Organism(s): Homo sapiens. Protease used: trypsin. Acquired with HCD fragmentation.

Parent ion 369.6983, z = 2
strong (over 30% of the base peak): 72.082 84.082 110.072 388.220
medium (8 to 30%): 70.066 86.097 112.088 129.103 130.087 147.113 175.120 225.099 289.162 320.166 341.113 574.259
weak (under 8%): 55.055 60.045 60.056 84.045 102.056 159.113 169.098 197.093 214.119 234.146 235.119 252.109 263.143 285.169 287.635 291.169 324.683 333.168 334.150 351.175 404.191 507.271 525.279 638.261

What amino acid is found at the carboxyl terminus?
Lysine, i.e. K.

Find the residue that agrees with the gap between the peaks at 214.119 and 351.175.
A difference of 137.056 is observed; it matches histidine (H), residue mass 137.059.

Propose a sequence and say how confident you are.
VNHPGSK - confident

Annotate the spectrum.
y1 = 147.11; y2 = 234.15; y3 = 291.17; y4 = 388.22; y5 = 525.28; y5^2 = 263.14; y6^2 = 320.17; b2 = 214.12; b3 = 351.18; y1-18 = 129.10; y1-17 = 130.09; y5-18 = 507.27; b2-17 = 197.09; b3-18 = 333.17; b3-17 = 334.15; int. HP = 235.12; int. NH = 252.11; imm S = 60.05; imm P = 70.07; imm V = 72.08; imm K-17 = 84.08; imm H = 110.07

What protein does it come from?
Nucleobindin-2 (NUCB2, P80303), residues 220 to 226.

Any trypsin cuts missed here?
Count: 0.